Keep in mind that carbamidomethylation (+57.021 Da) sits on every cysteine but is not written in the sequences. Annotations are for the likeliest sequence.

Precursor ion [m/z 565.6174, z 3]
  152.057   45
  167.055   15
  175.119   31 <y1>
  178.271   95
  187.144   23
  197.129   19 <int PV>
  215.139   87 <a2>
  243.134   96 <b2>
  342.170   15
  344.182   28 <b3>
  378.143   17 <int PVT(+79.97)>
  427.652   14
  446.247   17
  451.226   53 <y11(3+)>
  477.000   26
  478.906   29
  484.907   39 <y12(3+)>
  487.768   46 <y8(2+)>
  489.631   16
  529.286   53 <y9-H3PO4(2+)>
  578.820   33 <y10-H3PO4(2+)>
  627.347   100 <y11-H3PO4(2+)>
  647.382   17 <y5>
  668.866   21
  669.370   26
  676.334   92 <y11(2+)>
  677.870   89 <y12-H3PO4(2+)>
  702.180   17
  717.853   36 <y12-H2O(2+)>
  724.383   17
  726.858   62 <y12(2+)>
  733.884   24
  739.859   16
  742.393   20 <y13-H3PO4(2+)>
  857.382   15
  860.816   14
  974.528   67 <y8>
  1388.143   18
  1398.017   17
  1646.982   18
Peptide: IETPVT(+79.97)PTETKKDR (99%)
Elemental formula: C69H120N19O28P; Monoisotopic mass: 1693.8288 Da; Precursor mass error: +0.9 ppm; Share of listed intensity explained: 66%; Cleavages seen: 5 of 13; Measured neutral mass: 1693.830 Da; Residues the ladder does not order: I1-E2, P4-T6, P7-E9, T10-D13

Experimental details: The study's record names Saccharomyces cerevisiae and Homo sapiens. Sample conditions: extract: phosphopeptides (Fe(III)-IMAC enrichment). The instrument was Orbitrap Fusion Lumos.